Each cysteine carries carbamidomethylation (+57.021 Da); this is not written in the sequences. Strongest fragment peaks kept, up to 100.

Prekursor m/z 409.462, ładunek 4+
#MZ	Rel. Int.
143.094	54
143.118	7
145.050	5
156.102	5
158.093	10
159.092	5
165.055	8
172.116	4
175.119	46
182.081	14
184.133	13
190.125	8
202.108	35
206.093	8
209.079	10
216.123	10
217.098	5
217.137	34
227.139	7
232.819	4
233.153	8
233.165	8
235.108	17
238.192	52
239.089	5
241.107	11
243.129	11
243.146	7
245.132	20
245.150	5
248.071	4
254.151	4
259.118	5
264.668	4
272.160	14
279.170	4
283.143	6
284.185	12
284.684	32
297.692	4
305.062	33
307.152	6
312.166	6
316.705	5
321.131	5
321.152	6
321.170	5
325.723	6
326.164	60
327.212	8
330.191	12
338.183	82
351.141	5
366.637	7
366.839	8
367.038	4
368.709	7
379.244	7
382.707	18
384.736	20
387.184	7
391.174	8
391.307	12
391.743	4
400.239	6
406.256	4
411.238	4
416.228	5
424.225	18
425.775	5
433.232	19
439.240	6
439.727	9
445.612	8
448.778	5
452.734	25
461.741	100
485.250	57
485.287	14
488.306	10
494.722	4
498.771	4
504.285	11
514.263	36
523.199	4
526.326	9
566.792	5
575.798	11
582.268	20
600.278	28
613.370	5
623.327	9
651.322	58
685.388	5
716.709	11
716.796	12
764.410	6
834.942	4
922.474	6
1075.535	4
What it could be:
* RDIEHLTGLDFYR - 99%
Formula: C73H111N21O22
Calculated monoisotopic mass: 1633.8213 Da
Protein match: Autotaxin (Enpp2, Q9R1E6)
Location: 827-839
Neutral mass: 1633.819 Da
Annotated peaks:
158.093 → y1-NH3
175.119 → y1
243.129 → y3++
254.151 → int LTG-H2O
272.160 → int LTG
321.152 → y2-NH3
326.164 → b5++
338.183 → y2
382.707 → b6++
424.225 → b7-H2O++
433.232 → b7++
452.734 → b8-H2O++
461.741 → b8++
485.250 → y3
514.263 → b4
566.792 → b10-H2O++
575.798 → b10++
582.268 → y4-H2O
600.278 → y4
623.327 → a5
651.322 → b5
764.410 → b6
922.474 → b8

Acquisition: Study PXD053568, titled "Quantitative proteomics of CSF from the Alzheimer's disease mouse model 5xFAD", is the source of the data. Biological source: Mus musculus. Peptides were produced with trypsin as the protease. Recorded with HCD fragmentation (instrument: Q Exactive HF).